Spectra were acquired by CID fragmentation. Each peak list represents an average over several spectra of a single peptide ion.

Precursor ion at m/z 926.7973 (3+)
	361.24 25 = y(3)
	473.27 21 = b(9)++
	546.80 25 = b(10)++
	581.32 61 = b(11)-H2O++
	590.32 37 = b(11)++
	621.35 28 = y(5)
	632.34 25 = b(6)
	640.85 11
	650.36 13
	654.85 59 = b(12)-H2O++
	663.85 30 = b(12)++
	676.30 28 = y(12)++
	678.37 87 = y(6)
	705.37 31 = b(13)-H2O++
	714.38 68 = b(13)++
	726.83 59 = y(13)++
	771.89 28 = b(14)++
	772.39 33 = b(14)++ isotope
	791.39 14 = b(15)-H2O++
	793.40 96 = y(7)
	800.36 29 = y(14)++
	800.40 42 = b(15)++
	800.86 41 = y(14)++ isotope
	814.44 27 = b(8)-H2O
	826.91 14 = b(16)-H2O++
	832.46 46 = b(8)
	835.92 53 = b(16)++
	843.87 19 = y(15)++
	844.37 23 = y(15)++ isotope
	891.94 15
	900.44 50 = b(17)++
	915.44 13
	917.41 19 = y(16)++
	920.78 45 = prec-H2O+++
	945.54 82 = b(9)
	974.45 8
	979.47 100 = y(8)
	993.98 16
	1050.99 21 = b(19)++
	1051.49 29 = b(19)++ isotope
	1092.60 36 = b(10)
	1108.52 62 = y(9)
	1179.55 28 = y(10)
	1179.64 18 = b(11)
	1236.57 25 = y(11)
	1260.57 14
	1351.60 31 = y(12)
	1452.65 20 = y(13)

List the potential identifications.
1. VPQHAVSLIFSFTN[+0.9840]GAEWDGPYTLK (99%)

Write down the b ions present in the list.
b6, b8, b9, b10, b11, b12, b13, b14, b15, b16, b17 and b19.

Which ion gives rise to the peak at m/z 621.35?
Ion y(5) is the peak at m/z 621.35: the last 5 residues (PYTLK), charge 1+.

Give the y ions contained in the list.
y3, y5, y6, y7, y8, y9, y10, y11, y12, y13, y14, y15 and y16.

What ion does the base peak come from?
The peak at m/z 979.47 is y(8): the last 8 residues (WDGPYTLK), charge 1+.